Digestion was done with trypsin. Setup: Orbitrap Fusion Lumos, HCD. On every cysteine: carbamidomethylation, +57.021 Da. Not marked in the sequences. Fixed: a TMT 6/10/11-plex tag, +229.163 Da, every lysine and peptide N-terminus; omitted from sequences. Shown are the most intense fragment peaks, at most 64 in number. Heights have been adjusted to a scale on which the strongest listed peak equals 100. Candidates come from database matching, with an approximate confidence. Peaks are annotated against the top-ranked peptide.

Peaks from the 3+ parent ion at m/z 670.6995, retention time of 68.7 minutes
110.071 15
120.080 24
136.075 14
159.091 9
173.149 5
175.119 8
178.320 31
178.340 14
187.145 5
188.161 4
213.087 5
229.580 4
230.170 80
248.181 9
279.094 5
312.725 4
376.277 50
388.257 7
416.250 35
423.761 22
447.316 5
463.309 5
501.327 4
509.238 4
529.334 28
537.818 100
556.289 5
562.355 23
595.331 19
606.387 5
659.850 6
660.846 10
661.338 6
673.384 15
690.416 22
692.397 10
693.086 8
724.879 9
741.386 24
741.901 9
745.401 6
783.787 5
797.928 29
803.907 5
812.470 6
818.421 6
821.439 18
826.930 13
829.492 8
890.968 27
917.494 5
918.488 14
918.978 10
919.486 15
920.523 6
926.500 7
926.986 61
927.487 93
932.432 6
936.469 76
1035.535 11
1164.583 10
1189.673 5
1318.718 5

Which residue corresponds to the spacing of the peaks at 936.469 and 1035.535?
Observed 99.066, residue mass 99.068, matched to valine (V).

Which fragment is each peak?
- y1, 376.277
- y2, 562.355
- y3, 690.416
- y4²⁺, 423.761
- y6²⁺, 537.818
- y7²⁺, 595.331
- y8²⁺, 659.850
- y9²⁺, 741.386
- y10²⁺, 797.928
- b1, 416.250
- b2, 529.334
- b3, 692.397
- b4, 821.439
- b5, 936.469
- b6, 1035.535
- b7, 1164.583
- b8²⁺, 660.846
- b9²⁺, 724.879
- y3-NH3, 673.384
- y4-NH3, 829.492
- a1, 388.257
- immonium Y, 136.075
- immonium W, 159.091
- cleaved tag, 230.170

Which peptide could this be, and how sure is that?
WIYEDVERQWK (firm, 99%)

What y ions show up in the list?
y1, y2, y3, y4, y6, y7, y8, y9 and y10.

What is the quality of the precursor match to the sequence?
Computed m/z 670.6998, giving -0.5 ppm error.

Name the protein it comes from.
Calumenin (CALU, O43852), residues 104 to 114.